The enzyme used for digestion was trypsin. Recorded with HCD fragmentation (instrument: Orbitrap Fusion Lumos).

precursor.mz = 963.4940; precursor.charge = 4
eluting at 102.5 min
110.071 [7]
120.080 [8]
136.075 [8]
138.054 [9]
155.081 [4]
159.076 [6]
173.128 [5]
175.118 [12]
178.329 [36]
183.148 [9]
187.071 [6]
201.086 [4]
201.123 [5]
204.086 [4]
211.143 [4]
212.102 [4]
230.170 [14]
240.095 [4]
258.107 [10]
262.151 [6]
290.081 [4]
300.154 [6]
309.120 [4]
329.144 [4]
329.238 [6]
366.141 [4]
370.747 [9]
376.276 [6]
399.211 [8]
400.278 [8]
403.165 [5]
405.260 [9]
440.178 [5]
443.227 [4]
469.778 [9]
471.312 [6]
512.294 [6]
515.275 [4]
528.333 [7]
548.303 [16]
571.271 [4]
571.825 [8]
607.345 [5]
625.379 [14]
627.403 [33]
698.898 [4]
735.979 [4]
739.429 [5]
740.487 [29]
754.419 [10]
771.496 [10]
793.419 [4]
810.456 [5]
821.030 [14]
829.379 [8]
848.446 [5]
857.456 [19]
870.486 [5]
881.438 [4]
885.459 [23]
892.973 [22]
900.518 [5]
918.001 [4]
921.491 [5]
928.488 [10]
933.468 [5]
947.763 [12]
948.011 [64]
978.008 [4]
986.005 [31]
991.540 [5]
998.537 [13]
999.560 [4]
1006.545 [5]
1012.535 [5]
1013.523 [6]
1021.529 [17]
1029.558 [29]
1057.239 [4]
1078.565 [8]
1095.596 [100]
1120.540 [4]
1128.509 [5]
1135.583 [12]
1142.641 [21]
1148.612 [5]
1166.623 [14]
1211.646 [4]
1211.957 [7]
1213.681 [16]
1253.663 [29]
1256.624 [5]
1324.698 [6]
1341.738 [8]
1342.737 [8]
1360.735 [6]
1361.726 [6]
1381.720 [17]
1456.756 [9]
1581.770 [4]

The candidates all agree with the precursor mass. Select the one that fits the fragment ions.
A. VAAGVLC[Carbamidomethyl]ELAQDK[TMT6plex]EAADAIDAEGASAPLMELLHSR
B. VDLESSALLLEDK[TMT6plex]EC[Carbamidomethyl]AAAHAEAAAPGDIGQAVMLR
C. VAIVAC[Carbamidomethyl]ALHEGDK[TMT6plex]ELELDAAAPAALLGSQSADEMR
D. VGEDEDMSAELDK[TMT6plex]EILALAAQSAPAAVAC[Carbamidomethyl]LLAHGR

A, sequence VAAGVLC[Carbamidomethyl]ELAQDK[TMT6plex]EAADAIDAEGASAPLMELLHSR. The b and y ions that match come to 21 for A, 2 for B, 1 for C and 1 for D.

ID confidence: 99%
Marked peaks: 110.071: imm. H; 159.076: internal AS; 175.118: y1; 183.148: internal PL-28; 187.071: internal AD; 201.086: internal EA; 211.143: internal PL; 230.170: tag ion; 258.107: internal AAD; 262.151: y2; 290.081: internal C[Carbamidomethyl]E; 300.154: internal DAI; 329.144: internal AADA; 399.211: y3; 403.165: internal LC[Carbamidomethyl]E; 443.227: y7^2; 512.294: y4; 548.303: y9^2; 625.379: y5; 754.419: y6; 848.446: b14-18^2; 857.456: b14^2; 885.459: y7; 892.973: b15^2; 928.488: b16^2; 986.005: b17^2; 998.537: y8; 1021.529: b18^2; 1078.565: y9-17; 1095.596: y9; 1135.583: b20^2; 1148.612: y10-18; 1166.623: y10; 1253.663: y11; 1324.698: y12; 1381.720: y13